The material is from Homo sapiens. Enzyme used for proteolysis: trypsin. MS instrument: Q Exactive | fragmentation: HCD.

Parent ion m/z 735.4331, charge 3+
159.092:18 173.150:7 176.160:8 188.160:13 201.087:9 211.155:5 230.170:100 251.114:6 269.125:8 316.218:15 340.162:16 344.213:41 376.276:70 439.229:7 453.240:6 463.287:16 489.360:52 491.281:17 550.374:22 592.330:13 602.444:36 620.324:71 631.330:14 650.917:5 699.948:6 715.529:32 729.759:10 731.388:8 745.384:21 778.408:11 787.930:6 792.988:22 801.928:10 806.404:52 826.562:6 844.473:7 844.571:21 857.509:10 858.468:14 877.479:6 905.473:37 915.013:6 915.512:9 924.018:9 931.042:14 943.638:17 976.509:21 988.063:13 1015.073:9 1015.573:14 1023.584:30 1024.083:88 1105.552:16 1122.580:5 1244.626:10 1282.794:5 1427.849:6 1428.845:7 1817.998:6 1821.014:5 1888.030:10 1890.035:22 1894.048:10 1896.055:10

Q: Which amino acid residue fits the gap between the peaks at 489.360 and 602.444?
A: With a residue mass of 113.084, leucine or isoleucine (L/I) matches the gap of 113.084.

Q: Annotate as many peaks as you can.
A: 376.276 is y1 | 489.360 is y2 | 602.444 is y3 | 715.529 is y4 | 844.571 is y5 | 943.638 is y6 | 550.374 is y7^2 | 699.948 is y10^2 | 792.988 is y11^2 | 857.509 is y12^2 | 931.042 is y13^2 | 344.213 is b1 | 491.281 is b2 | 620.324 is b3 | 806.404 is b4 | 905.473 is b5 | 976.509 is b6 | 1105.552 is b7 | 631.330 is b8^2 | 745.384 is b10^2 | 801.928 is b11^2 | 858.468 is b12^2 | 915.013 is b13^2 | 826.562 is y5-H2O | 1282.794 is y9-NH3 | 1244.626 is b8-NH3 | 316.218 is a1 | 463.287 is a2 | 592.330 is a3 | 778.408 is a4 | 877.479 is a5 | 729.759 is p-NH3^3 | 201.087 is internal AE | 159.092 is Imm-W | 230.170 is tag ion | 915.512 is b13^2+i

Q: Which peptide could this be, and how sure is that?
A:
- [+229.1629]-NFEWVAERVELLLK[+229.1629] - 99%

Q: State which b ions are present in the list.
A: b1, b2, b3, b4, b5, b6, b7, b8, b10, b11, b12 and b13.

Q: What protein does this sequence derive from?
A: Bifunctional phosphoribosylaminoimidazole carboxylase/phosphoribosylaminoimidazole succinocarboxamide synthetase (PAICS, P22234), residues 248 to 261.

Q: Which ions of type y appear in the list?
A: y1, y2, y3, y4, y5, y6, y7, y10, y11, y12 and y13.

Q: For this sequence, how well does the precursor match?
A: The theoretical value, m/z 735.4330, yields a relative error of +0.2 ppm.